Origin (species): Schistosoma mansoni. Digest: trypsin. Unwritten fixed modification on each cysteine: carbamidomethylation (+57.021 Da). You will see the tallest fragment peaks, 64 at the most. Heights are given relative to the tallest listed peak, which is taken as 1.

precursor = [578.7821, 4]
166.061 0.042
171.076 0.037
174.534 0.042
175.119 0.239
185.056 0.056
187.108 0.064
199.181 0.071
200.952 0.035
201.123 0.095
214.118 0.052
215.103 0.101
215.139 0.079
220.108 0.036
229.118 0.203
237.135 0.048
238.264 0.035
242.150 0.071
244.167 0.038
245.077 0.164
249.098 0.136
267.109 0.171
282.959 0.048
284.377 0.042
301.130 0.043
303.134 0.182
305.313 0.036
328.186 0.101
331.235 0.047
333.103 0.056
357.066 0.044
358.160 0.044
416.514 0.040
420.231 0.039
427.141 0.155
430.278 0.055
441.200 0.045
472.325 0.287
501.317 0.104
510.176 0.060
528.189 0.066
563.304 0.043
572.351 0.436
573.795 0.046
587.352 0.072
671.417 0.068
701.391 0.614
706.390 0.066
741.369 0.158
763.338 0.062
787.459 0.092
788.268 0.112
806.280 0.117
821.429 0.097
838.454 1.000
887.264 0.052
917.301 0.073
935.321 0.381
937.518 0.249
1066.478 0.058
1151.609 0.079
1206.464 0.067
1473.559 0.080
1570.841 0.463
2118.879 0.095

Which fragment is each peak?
{"175.119": "y1", "472.325": "y4", "587.352": "y5", "701.391": "y6", "838.454": "y7", "937.518": "y8", "1151.609": "y10", "267.109": "b2", "427.141": "b3", "528.189": "b4", "806.280": "b6", "935.321": "b7", "821.429": "y7-NH3", "249.098": "b2-H2O", "510.176": "b4-H2O", "788.268": "b6-H2O", "187.108": "internal DV-CO", "201.123": "internal ID-CO", "215.103": "internal DV", "229.118": "internal ID", "237.135": "internal VH", "245.077": "internal DE", "328.186": "internal IDV", "358.160": "internal DEI"}

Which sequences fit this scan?
EHCTYDEIIDVVHNDALLR (99%)

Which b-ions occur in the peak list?
b2, b3, b4, b6 and b7.